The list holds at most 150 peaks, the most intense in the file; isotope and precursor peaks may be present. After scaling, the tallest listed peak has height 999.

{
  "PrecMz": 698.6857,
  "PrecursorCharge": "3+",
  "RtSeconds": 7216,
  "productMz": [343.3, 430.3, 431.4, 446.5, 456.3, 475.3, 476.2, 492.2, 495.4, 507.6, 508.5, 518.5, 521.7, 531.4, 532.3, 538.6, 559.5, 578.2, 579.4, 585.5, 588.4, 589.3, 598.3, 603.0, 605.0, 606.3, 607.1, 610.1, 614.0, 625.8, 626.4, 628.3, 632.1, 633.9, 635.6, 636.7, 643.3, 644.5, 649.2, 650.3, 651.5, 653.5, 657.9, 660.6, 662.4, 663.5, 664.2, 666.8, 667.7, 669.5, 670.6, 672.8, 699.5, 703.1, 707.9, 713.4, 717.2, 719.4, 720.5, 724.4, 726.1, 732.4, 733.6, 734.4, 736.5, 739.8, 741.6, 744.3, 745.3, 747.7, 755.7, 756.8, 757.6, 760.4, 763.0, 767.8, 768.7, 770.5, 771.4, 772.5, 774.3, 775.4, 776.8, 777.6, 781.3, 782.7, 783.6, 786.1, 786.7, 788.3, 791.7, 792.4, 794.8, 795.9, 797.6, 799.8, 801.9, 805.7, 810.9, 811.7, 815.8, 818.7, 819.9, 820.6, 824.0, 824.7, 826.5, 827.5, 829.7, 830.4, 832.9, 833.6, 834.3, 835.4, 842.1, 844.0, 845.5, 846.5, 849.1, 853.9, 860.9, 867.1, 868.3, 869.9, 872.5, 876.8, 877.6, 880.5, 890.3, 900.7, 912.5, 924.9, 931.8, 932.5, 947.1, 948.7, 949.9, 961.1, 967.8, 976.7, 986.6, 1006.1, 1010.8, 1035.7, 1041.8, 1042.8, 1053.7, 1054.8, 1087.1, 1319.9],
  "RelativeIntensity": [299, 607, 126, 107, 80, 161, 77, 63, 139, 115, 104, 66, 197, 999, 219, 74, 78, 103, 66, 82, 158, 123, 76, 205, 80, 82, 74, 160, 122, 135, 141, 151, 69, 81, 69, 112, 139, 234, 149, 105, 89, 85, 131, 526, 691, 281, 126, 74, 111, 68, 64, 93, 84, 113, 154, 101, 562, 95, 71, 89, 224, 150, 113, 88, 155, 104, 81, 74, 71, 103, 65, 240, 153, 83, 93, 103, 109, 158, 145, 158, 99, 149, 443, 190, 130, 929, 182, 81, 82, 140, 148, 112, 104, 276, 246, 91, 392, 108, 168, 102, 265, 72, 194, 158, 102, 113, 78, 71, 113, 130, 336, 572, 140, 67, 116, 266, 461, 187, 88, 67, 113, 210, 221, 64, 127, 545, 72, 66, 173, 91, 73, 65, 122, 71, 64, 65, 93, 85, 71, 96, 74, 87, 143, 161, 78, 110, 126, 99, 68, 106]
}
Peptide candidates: {"TDRMLDLPVYDLMTSPAR": 0.99}
Molecular formula: C90H148N24O29S2; Calculated monoisotopic mass: 2093.0285 Da; Mass error: +3.2 ppm; Explained intensity: 31%; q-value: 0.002; Observed mass: 2093.035 Da; Order taken from the database: T1-D6, P8-Y10, P16-R18
Fragment assignments: 343.3 [y3]; 430.3 [y4]; 531.4 [y5]; 662.4 [y6]; 775.4 [y7]; 732.4 [b6]; 845.5 [b7]; 603.0 [b10++]; 660.6 [b11++]; 717.2 [b12++]; 782.7 [b13++]; 832.9 [b14++]; 876.8 [b15++]; 872.5 [y8-H2O]; 431.4 [y4 isotope]; 532.3 [y5 isotope]; 663.5 [y6 isotope]; 846.5 [b7 isotope]

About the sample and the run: The sample under study is from Haloferax volcanii. Sample details: material: cytoplasmic extract, nickel affinity eluate; extract: His6-tag co-affinity isolation, tryptic digest. The digesting enzyme was trypsin. Instrument used: LTQ Orbitrap Velos. Fragmentation used: CID. Fragment tolerance: 0.5 m/z.